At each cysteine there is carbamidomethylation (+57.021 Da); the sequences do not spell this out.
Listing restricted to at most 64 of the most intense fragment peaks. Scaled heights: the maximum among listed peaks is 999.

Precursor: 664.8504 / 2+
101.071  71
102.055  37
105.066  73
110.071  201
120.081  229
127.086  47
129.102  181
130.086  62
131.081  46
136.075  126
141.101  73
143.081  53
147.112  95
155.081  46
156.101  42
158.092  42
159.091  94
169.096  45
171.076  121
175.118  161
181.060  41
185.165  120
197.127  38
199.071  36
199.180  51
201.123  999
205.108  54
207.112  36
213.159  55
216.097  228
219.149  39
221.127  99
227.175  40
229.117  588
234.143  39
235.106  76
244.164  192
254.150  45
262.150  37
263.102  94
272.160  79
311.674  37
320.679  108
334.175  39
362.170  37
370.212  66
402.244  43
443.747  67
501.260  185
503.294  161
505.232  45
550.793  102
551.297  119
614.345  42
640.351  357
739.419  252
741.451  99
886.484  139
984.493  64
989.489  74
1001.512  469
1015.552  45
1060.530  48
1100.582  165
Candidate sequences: {"DIVN[Deamidated]FVHTNLR": "99%"}
Modified residues: deamidation on N4
Elemental formula: C59H93N17O18
Mass error: -1.7 ppm
Backbone bonds with an ion: 8 of 10
Protein match: Large ribosomal subunit protein uL4 (RPL4, P36578)
Taxon: Homo sapiens
Neutral mass: 1327.686 Da
Order not fixed by the main ion series: D1-I2, N9-L10
Assigned peaks: a(2)+ 201.123, b(2)+ 229.117, y(8)+ 1001.512, y(5)+ 640.351, y(6)+ 739.419, imm. F 120.081, int TN 216.097, imm. H 110.071, y(8)++ 501.260, y(9)+ 1100.582, y(4)+ 503.294, y(1)+ 175.118, y(7)+ 886.484, int IV-CO 185.165, y(9)++ isotope 551.297, y(5)++ 320.679, y(9)++ 550.793, int N[Deamidated]F 263.102, int N[Deamidated]F-CO 235.106, y(7)++ 443.747, y(6)++ 370.212, y(8)-NH3+ 984.493, int IV 213.159, y(3)+ 402.244, y(1)-NH3+ 158.092, int VN[Deamidated]F 362.170, y(5)-H2O++ 311.674

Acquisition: Species: Homo sapiens. The sample: run type: fraction series; strain: MHCC97H; material: cells; health: hepatocellular carcinoma; method: Q Exactive, data-dependent LC-MS/MS. Fragmentation by HCD.